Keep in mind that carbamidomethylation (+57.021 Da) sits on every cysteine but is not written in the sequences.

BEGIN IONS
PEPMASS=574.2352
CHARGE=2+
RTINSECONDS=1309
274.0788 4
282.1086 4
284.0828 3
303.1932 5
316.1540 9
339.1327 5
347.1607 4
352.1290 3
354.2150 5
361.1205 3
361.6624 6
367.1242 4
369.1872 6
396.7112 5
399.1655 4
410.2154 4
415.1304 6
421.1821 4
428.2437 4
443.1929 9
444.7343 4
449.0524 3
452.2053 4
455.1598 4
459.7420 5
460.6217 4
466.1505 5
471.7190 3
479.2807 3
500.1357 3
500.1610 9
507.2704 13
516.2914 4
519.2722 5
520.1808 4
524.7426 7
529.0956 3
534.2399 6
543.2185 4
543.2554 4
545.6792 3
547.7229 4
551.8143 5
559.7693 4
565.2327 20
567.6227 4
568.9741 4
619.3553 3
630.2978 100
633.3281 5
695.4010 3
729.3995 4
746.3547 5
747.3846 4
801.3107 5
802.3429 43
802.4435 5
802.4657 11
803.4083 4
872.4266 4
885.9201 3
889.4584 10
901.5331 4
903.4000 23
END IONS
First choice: DETGDPWDGR
How sure: high
Could also be: none found
Modified residues: none; Molecular formula: C47H66N14O20; Precursor error: -1.7 ppm; Share of listed intensity explained: 46%; Bond coverage: 4 of 9; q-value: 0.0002; Order not fixed by the main ion series: D1-E2, G4-D5, P6-W7, D8-R10
Matched peaks:
m/z 630.2978: y5
m/z 802.3429: y7
m/z 903.4000: y8
m/z 565.2327: parent-H2O^2+
m/z 500.1610: b5-H2O
m/z 443.1929: y8-H2O^2+
m/z 801.3107: b7
m/z 347.1607: y3
m/z 399.1655: internal DPW
m/z 452.2053: y8^2+

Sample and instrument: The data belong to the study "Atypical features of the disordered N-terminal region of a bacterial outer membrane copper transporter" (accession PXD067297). Organism of origin: Caulobacter vibrioides NA1000. Recorded for this sample: strain: NA1000; medium: PYE. Proteolysis: trypsin. Acquisition was done on timsTOF Pro.